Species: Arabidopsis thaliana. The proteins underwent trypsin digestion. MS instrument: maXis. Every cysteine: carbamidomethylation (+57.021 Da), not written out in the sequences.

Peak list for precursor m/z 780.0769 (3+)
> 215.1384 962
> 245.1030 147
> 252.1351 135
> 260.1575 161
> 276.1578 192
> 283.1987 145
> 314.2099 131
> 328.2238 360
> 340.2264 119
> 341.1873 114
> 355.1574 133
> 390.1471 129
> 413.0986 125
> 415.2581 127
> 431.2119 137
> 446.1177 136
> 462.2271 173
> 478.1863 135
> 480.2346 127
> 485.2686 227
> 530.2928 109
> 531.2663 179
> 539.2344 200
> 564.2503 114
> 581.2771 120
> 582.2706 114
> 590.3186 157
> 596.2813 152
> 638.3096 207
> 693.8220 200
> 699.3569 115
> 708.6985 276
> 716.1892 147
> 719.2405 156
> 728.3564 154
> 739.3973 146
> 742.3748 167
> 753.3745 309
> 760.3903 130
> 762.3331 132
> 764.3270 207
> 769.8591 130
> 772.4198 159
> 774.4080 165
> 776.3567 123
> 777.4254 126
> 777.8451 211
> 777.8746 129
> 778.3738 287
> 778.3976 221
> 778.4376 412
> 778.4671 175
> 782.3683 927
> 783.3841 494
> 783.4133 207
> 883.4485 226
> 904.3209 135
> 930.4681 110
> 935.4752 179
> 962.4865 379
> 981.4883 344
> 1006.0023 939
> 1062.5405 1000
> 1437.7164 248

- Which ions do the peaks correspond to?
  b2 215.1384
y2 276.1578
b3 328.2238
b4 415.2581
y4 462.2271
y5 590.3186
y19+++ 708.6985
y6 753.3745
precursor-NH3+++ 774.4080
y13++ 783.4133
y15++ 883.4485
y17++ 962.4865
y8 981.4883
y18++ 1006.0023
y19++ 1062.5405
y12 1437.7164

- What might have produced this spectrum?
  TIISGTAEKPM[Oxidation]IVVEYKGEEK
Conf.: firm, 99%
Competing matches: n/a